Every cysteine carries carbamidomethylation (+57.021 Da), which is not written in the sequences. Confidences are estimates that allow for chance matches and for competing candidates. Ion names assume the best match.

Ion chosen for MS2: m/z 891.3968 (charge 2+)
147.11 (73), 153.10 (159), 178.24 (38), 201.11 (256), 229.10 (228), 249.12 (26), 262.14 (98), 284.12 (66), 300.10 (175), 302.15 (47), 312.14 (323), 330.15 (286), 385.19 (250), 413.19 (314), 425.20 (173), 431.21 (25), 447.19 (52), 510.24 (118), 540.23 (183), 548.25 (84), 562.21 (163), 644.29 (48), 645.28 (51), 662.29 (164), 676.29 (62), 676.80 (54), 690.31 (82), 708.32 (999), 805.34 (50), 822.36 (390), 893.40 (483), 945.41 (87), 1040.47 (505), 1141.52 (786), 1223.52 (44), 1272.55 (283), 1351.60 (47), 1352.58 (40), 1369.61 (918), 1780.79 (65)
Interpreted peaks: y1 (147.11) | y2 (262.14) | y3 (425.20) | y4 (540.23) | y6 (708.32) | y7 (822.36) | y8 (893.40) | y9 (1040.47) | y10 (1141.52) | y11 (1272.55) | y12 (1369.61) | b3 (300.10) | b4 (413.19) | b5 (510.24) | y6-H2O (690.31) | y7-NH3 (805.34) | y12-H2O (1351.60) | y12-NH3 (1352.58) | a4 (385.19) | internal-PM-CO (201.11) | internal-PM (229.10) | internal-TF (249.12) | internal-PAD (284.12) | internal-GML (302.15) | internal-PMT-H2O (312.14) | internal-PMT (330.15) | internal-PADY (447.19) | internal-PMTFA (548.25) | internal-PADYD (562.21) | internal-PMTFAN (662.29)
Sequences that fit:
#1 [-17.0265]-QGMLPMTFANPADYDK: firm, 99%
Mods: cyclisation to pyroglutamate on the N-terminus | Precursor error: -0.6 ppm | Intensity explained: 92% | Backbone bonds with an ion: 12 of 15 | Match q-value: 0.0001 | From protein: Aconitate hydratase, mitochondrial (LOC113494725, A0A7E5VL02) | Position in protein: 708-723 | Residues whose order the peaks leave open: Q1-M3, P11-A12

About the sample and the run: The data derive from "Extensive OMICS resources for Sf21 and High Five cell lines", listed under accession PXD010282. Species in the dataset: Spodoptera frugiperda and Trichoplusia ni. Enzymatic digestion was performed using trypsin. Fragment peaks have been charge-reduced to 1+ wherever their charge could be determined.